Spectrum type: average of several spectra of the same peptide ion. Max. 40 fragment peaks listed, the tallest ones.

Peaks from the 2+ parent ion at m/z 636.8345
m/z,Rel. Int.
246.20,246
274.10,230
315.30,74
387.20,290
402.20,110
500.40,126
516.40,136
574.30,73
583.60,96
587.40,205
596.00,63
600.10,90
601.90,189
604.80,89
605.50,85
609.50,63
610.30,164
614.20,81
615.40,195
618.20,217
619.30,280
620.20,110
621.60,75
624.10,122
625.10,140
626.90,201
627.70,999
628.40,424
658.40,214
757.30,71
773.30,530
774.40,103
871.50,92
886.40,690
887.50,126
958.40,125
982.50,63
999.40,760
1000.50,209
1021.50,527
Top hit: C[+57.0215]IILDAANSPAK
Conf.: firm
Elemental formula: C54H93N15O18S | Intensity explained: 64% | Bond coverage: 8 of 11 | Taxon: Schizosaccharomyces pombe | Order taken from the database: C1-I2, P10-K12
Fragment annotation:
246.20 a2
274.10 b2
315.30 y3
387.20 b3
402.20 y4
500.40 b4 or y10++
516.40 y5
587.40 y6
615.40 b5
627.70 precursor-H2O++
658.40 y7
757.30 b7
773.30 y8
774.40 y8 iso1
871.50 b8
886.40 y9
887.50 y9 iso1
958.40 b9
982.50 y10-NH3
999.40 y10
1000.50 y10 iso1

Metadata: This one is from Schizosaccharomyces pombe. Fragmentation mode: CID. Low-resolution MS/MS; allow 0.5 m/z on fragment masses.